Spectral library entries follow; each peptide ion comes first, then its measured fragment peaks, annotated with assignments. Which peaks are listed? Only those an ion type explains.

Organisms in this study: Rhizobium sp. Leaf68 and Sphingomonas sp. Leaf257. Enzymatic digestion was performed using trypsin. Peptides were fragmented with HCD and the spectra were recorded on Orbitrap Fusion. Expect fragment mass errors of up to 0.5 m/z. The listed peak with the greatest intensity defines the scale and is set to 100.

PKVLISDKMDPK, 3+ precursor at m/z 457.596
	m/z 129.16 intensidad 80 "y1-H2O"
	m/z 147.11 intensidad 27 "y1"
	m/z 209.16 intensidad 7 "b2-NH3"
	m/z 226.14 intensidad 43 "b2"
	m/z 244.20 intensidad 100 "y2"
	m/z 307.20 intensidad 3 "b3-H2O"
	m/z 325.23 intensidad 16 "b3"
	m/z 341.27 intensidad 3 "y3-H2O"
	m/z 438.36 intensidad 11 "b4"
	m/z 441.30 intensidad 3 "b8^2"
	m/z 551.39 intensidad 3 "b5"
	m/z 564.44 intensidad 12 "b10^2 or y10-H2O^2"
	m/z 753.46 intensidad 4 "b7"
	m/z 803.39 intensidad 16 "y7-NH3"
	m/z 804.41 intensidad 3 "y7-NH3 iso1"
Reliability: 99%

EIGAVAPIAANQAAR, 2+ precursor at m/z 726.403
	m/z 215.07 intensidad 35 "a2"
	m/z 225.07 intensidad 12 "b2-H2O"
	m/z 282.12 intensidad 13 "b3-H2O"
	m/z 300.17 intensidad 13 "b3"
	m/z 353.17 intensidad 41 "b4-H2O"
	m/z 371.23 intensidad 27 "b4"
	m/z 442.27 intensidad 36 "a5"
	m/z 452.31 intensidad 21 "b5-H2O"
	m/z 456.36 intensidad 38 "y9^2"
	m/z 523.25 intensidad 11 "b6-H2O"
	m/z 559.40 intensidad 17 "y5"
	m/z 701.44 intensidad 25 "y7"
	m/z 717.65 intensidad 22 "prec-H2O^2"
	m/z 911.48 intensidad 100 "y9"
	m/z 912.43 intensidad 47 "y9 iso1"
	m/z 982.60 intensidad 60 "y10"
	m/z 983.57 intensidad 15 "y10 iso1"
	m/z 1081.76 intensidad 11 "y11"
Reliability: 99%

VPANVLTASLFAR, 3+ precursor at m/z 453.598
	m/z 120.10 intensidad 25 "imm. F"
	m/z 175.11 intensidad 41 "y1"
	m/z 229.09 intensidad 13 "y2-NH3"
	m/z 246.19 intensidad 20 "y2"
	m/z 354.25 intensidad 26 "a4"
	m/z 376.16 intensidad 18 "y3-NH3"
	m/z 382.17 intensidad 64 "b4"
	m/z 393.25 intensidad 100 "y3"
	m/z 394.30 intensidad 14 "y3 iso1"
	m/z 481.34 intensidad 45 "b5"
	m/z 482.54 intensidad 14 "b5 iso1"
	m/z 506.29 intensidad 38 "y4"
	m/z 557.49 intensidad 16 "b11^2"
	m/z 593.34 intensidad 70 "y5"
	m/z 664.34 intensidad 37 "y6"
	m/z 765.46 intensidad 36 "y7"
	m/z 766.33 intensidad 12 "y7 iso1"
Reliability: 99%

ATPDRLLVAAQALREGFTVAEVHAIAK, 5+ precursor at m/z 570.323
	m/z 120.17 intensidad 100 "imm. F"
	m/z 129.14 intensidad 80 "y1-H2O"
	m/z 145.04 intensidad 83 "a2"
	m/z 173.08 intensidad 76 "b2"
	m/z 218.15 intensidad 21 "y2"
	m/z 270.13 intensidad 25 "b3"
	m/z 319.86 intensidad 28 "y6^2"
	m/z 331.37 intensidad 26 "y3"
	m/z 402.22 intensidad 36 "y4"
	m/z 419.92 intensidad 71 "y8^2"
	m/z 539.38 intensidad 50 "y5"
	m/z 540.24 intensidad 21 "y5 iso1"
	m/z 604.41 intensidad 33 "b12^2 or b17^3"
	m/z 638.38 intensidad 50 "y6"
	m/z 694.51 intensidad 32 "y20^3 or b20^3"
	m/z 767.48 intensidad 54 "y7 or b7"
	m/z 838.55 intensidad 73 "y8"
	m/z 839.48 intensidad 37 "y8 iso1"
	m/z 856.67 intensidad 32 "y16^2"
	m/z 905.74 intensidad 27 "b17^2"
	m/z 956.20 intensidad 20 "y18^2 or b18^2"
Reliability: 99%

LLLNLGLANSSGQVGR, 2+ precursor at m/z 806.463
	m/z 175.10 intensidad 18 "y1"
	m/z 227.17 intensidad 54 "b2"
	m/z 340.30 intensidad 18 "b3"
	m/z 437.25 intensidad 14 "b4-NH3"
	m/z 454.32 intensidad 34 "b4"
	m/z 459.21 intensidad 14 "y4"
	m/z 516.28 intensidad 27 "y5"
	m/z 603.37 intensidad 25 "y6"
	m/z 607.39 intensidad 28 "b6-NH3"
	m/z 624.52 intensidad 14 "b6"
	m/z 690.43 intensidad 32 "y7"
	m/z 720.39 intensidad 16 "b7-NH3"
	m/z 797.55 intensidad 68 "prec-H2O^2"
	m/z 804.40 intensidad 55 "y8"
	m/z 875.49 intensidad 100 "y9"
	m/z 876.48 intensidad 36 "y9 iso1"
	m/z 988.57 intensidad 37 "y10"
	m/z 989.53 intensidad 14 "y10 iso1"
	m/z 1045.58 intensidad 99 "y11"
	m/z 1046.51 intensidad 25 "y11 iso1"
Reliability: 99%

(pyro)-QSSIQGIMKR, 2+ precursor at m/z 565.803
	m/z 175.12 intensidad 26 "y1"
	m/z 303.14 intensidad 12 "y2"
	m/z 366.80 intensidad 11 "y6^2"
	m/z 371.21 intensidad 33 "a4"
	m/z 381.20 intensidad 10 "b4-H2O"
	m/z 399.21 intensidad 20 "b4"
	m/z 423.28 intensidad 8 "y7^2"
	m/z 434.28 intensidad 30 "y3"
	m/z 435.08 intensidad 6 "y3 iso1"
	m/z 527.26 intensidad 5 "b5"
	m/z 547.40 intensidad 9 "y4"
	m/z 557.21 intensidad 45 "prec-H2O^2"
	m/z 584.25 intensidad 24 "b6"
	m/z 587.38 intensidad 5 "y5-NH3"
	m/z 604.39 intensidad 100 "y5"
	m/z 605.33 intensidad 15 "y5 iso1"
	m/z 715.45 intensidad 20 "y6-NH3"
	m/z 732.44 intensidad 57 "y6"
	m/z 733.49 intensidad 11 "y6 iso1"
Reliability: 99%